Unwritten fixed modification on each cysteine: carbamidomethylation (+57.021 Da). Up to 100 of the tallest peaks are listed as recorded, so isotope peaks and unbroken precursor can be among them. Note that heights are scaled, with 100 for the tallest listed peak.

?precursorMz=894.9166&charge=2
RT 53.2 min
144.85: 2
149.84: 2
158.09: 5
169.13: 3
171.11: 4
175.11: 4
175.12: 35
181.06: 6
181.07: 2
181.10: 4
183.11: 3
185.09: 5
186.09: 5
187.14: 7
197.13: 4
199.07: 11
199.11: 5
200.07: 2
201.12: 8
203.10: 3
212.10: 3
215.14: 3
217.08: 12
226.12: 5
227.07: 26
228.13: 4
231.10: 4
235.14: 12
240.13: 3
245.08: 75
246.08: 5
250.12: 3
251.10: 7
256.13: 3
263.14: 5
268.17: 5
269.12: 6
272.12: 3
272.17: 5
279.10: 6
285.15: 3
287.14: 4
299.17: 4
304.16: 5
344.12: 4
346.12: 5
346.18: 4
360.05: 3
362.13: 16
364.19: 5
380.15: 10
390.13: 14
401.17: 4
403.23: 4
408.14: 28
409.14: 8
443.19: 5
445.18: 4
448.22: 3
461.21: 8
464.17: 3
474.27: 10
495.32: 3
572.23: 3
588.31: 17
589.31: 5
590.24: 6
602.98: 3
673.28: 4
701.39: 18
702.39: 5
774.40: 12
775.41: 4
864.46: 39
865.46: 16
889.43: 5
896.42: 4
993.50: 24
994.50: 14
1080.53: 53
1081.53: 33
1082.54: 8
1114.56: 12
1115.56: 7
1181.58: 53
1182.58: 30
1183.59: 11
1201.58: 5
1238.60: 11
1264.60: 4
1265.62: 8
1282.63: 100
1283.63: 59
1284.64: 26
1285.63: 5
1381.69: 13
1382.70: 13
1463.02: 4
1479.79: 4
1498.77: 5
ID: EDYVTTSEYLNAVER
Reliability: 99%
Elemental formula: C77H117N19O30; Error: -1.5 ppm; Explained intensity: 75%; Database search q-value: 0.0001; Source protein: Isocitrate dehydrogenase [NADP] (MMYC01_201908, A0A175WCF3); Precursor neutral mass: 1787.819 Da; Order taken from the database: E1-D2
Ions assigned: 158.09 [y1-17] | 171.11 [internal AV] | 175.11 [internal TT-28] | 175.12 [y1] | 183.11 [internal VT-18] | 185.09 [internal TT-18] | 186.09 [internal NA] | 201.12 [internal VT] | 203.10 [internal TT] | 217.08 [a2] | 227.07 [b2-18] | 228.13 [internal LN] | 235.14 [internal YV-28] | 245.08 [b2] | 246.08 [b2 13C] | 251.10 [internal DY-28] | 263.14 [internal YV] | 279.10 [internal DY] | 285.15 [internal NAV] | 287.14 [y2-17] | 299.17 [internal LNA] | 304.16 [y2] | 346.18 [internal YVT-18] | 364.19 [internal YVT] | 380.15 [a3] | 390.13 [b3-18] | 403.23 [y3] | 408.14 [b3] | 409.14 [b3 13C] | 474.27 [y4] | 588.31 [y5] | 589.31 [y5 13C] | 590.24 [b5-18] | 701.39 [y6] | 702.39 [y6 13C] | 864.46 [y7] | 865.46 [y7 13C] | 993.50 [y8] | 994.50 [y8 13C] | 1080.53 [y9] | 1081.53 [y9 13C] | 1082.54 [y9 13C2] | 1181.58 [y10] | 1182.58 [y10 13C] | 1183.59 [y10 13C2] | 1282.63 [y11] | 1283.63 [y11 13C] | 1381.69 [y12] | 1382.70 [y12 13C]

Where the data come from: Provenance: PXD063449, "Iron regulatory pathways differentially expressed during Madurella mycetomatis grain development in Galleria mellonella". The sample was taken from Madurella mycetomatis. The enzyme used for digestion was trypsin. The instrument was Q Exactive, and the fragmentation method was HCD.